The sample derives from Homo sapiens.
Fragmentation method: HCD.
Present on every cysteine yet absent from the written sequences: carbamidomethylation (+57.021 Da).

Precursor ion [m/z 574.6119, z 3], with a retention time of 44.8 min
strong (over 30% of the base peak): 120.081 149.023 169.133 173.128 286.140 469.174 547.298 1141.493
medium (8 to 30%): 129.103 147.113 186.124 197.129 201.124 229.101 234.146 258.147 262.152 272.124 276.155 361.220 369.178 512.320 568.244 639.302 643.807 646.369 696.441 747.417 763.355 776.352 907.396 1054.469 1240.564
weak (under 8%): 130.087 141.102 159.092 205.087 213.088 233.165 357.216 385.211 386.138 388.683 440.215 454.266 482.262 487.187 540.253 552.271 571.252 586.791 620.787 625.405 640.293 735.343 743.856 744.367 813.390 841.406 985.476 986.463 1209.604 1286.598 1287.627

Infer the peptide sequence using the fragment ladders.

The precursor appears at m/z 574.6119 with charge 3+; its neutral mass is 1720.814 Da.

y series from the C-terminal end, starting value H2O + H+ (19.018):
y1 147.113: +128.095 = K
y2 276.155: +129.042 = E
y4 552.271: +276.116 = a gap that may be E + F (this step gives no order)
y5 639.302: +87.031 = S
y6 776.352: +137.050 = H
y7 907.396: +131.044 = M
y8 1054.469: +147.073 = F
y9 1141.493: +87.024 = S
y10 1240.564: +99.071 = V
Spacing between the final y ion and MH+: 481.26 = an unread stretch

Beginning at a proton (1.007), read the b ions from the N-terminus:
b2 197.129: +196.122 = a gap that may be P + V (this step gives no order)
b4 369.178: +172.049 = a gap that may be D + G (this step gives no order)
b5 482.262: +113.084 = L/I

What the steps support is <196.122><172.049>LVSFMHS<276.116>EK; they leave the rest open. Any L could be I.

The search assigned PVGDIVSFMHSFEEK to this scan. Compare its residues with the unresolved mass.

The gap of 196.122 is PV, calculated 196.121.
The gap of 172.049 is GD, calculated 172.048.
The gap of 276.116 is FE, calculated 276.111.
The whole peptide comes to 1720.813 Da, against 1720.814 measured.

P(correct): 0.99
Peaks accounted for:
F immonium: 120.081
y1-H2O+: 129.103
y1-NH3+: 130.087
y1+: 147.113
a2+: 169.133
b2+: 197.129
y2-H2O+: 258.147
int. VGD: 272.124
y2+: 276.155
int. GDI: 286.140
b4+: 369.178
int. VGDI: 385.211
y6++: 388.683
a5+: 454.266
b5+: 482.262
y4+: 552.271
y9++: 571.252
y10++: 620.787
y5+: 639.302
y13++: 763.355
y6+: 776.352
y7+: 907.396
y8+: 1054.469
y9+: 1141.493
y10+: 1240.564